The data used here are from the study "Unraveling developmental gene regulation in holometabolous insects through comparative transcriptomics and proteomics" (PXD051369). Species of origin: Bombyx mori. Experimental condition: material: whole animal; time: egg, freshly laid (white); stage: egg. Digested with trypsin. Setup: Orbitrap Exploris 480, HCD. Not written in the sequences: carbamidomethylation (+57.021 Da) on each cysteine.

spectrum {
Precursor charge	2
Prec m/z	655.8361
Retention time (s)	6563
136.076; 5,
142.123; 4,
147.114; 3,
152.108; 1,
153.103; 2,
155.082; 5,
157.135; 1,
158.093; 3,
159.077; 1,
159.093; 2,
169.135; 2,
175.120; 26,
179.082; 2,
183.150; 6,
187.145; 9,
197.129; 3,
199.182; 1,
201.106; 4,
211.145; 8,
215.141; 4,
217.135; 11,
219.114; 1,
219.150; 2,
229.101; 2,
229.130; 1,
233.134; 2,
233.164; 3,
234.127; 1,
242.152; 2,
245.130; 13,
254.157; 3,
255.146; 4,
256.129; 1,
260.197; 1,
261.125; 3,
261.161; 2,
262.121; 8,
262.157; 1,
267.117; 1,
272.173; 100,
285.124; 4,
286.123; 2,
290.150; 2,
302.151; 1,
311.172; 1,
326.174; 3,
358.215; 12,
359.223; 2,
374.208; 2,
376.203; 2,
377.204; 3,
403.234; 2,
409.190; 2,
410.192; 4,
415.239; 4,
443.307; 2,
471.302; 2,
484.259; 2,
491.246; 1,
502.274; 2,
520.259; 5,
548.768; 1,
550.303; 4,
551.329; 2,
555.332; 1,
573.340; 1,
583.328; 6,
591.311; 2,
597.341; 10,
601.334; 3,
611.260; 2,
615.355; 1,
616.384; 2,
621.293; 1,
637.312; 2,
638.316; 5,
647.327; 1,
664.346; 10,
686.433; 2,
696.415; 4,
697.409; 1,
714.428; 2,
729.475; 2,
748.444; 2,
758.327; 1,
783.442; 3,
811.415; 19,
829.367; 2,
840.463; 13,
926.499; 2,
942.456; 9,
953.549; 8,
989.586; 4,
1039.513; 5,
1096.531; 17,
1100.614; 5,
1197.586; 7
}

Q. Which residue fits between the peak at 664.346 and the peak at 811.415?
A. The observed gap, 147.069, agrees with the residue mass of phenylalanine (F), 147.068.

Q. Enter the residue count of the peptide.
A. 11 residues long.

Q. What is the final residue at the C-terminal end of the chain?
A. Arginine, written R.

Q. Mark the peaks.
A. 175.12 (y1 +R), 290.15 (y2 +D), 403.23 (y3 +L), 550.30 (y4 +F), 664.35 (y5 +N), 811.42 (y6 +F), 942.46 (y7 +M), 1039.51 (y8 +P), 520.26 (y8++), 1096.53 (y9 +G), 548.77 (y9++), 1197.59 (y10 +T), 215.14 (b2 +IT), 647.33 (b6), 158.09 (y1-NH3), 197.13 (b2-H2O), 187.15 (a2), 256.13 (internal TGP), 286.12 (internal GPM), 409.19 (internal FNF)

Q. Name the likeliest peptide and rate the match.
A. ITGPMFNFLDR (almost certain, 99%)
Another precursor seems to contribute: IPFLGSVPIDPR/2 at m/z 655.88, with 211.15 (b2), 272.17 (y2), 358.22 (b3), 471.30 (b4), 597.34 (y5), 615.36 (b6), 714.43 (b7), 783.44 (y7), 840.46 (y8), 953.55 (y9), 1100.61 (y10)